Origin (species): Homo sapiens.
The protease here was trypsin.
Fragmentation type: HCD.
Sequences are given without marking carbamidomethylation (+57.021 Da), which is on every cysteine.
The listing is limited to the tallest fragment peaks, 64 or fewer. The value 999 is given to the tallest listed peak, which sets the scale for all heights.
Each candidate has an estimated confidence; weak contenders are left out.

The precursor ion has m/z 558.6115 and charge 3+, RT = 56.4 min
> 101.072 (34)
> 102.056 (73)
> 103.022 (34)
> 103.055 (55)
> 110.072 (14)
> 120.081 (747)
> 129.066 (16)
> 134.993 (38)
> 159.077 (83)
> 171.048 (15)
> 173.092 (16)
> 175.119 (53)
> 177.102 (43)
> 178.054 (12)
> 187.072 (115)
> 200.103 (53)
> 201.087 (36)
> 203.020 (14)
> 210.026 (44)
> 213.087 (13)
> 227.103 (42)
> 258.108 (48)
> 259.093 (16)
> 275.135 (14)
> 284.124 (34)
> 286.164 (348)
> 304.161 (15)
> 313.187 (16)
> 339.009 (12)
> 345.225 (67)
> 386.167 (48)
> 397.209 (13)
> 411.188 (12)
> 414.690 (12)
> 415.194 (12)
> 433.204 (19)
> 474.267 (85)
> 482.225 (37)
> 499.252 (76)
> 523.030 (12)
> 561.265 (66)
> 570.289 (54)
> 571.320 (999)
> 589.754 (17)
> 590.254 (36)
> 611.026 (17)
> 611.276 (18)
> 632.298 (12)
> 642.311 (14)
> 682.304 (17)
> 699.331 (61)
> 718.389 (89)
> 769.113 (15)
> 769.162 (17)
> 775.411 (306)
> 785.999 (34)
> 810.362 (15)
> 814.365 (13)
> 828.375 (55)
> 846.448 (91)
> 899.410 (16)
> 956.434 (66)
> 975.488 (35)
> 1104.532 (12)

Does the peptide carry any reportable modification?
No modification to report.

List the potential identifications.
DAAQLAEEAGFPEVAR (0.99)

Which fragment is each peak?
  175.119 y1
  345.225 y3
  474.267 y4
  571.320 y5
  286.164 y5 2+
  718.389 y6
  775.411 y7
  846.448 y8
  975.488 y9
  1104.532 y10
  187.072 b2
  258.108 b3
  386.167 b4
  499.252 b5
  570.289 b6
  699.331 b7
  828.375 b8
  899.410 b9
  956.434 b10
  482.225 b5-NH3
  682.304 b7-NH3
  810.362 b8-H2O
  159.077 a2
  129.066 int AG
  173.092 int AE-CO
  200.103 int AQ
  201.087 int AE
  227.103 int PE
  259.093 int EE
  313.187 int AQL
  397.209 int PEVA
  101.072 imm(Q)
  102.056 imm(E)
  120.081 imm(F)

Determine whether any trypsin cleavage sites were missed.
No missed cleavages.

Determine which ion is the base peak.
m/z 571.320 corresponds to y5, i.e. the last 5 residues (PEVAR), charge 1+.

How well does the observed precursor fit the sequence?
That is an error of +4.2 ppm, since the calculated m/z is 558.6092.